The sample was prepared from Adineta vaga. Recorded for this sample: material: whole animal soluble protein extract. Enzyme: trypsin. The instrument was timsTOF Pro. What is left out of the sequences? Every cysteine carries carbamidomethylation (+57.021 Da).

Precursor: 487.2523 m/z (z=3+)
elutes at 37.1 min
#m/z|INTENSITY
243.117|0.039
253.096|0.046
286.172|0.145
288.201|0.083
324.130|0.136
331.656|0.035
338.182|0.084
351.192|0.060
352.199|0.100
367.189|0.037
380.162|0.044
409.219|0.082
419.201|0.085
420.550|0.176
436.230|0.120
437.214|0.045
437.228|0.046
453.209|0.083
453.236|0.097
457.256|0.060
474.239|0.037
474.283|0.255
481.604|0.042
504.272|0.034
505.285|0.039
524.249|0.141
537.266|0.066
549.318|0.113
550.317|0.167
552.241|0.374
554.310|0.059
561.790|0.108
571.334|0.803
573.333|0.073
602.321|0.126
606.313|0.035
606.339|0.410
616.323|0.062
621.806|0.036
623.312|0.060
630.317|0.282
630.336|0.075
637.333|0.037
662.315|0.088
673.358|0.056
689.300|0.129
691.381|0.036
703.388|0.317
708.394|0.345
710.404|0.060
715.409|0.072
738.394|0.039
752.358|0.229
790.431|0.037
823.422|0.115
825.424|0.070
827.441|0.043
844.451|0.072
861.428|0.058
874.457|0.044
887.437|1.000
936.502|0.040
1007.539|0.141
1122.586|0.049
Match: TVHDALDHPWLR
Reliability: very strong, 99%
Modifications: none; Formula: C66H98N20O18; Share of listed intensity explained: 44%; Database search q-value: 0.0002; Precursor neutral mass: 1458.735 Da; Cleavage: one end was not made by the enzyme; Residues whose order the peaks leave open: T1-V2, L11-R12
Fragment ions: y4++ = 286.172, y2 = 288.201, int HDA = 324.130, b3 = 338.182, y10+++ = 420.550, int HDAL = 437.214, b4 = 453.209, y3-NH3 = 457.256, y3 = 474.283, y8++ = 504.272, b5 = 524.249, y4-NH3 = 554.310, y9++ = 561.790, y4 = 571.334, y10-NH3++ = 621.806, y10++ = 630.317, b6 = 637.333, y5-NH3 = 691.381, y5 = 708.394, b7 = 752.358, y6 = 823.422, y7 = 936.502, y8 = 1007.539, y9 = 1122.586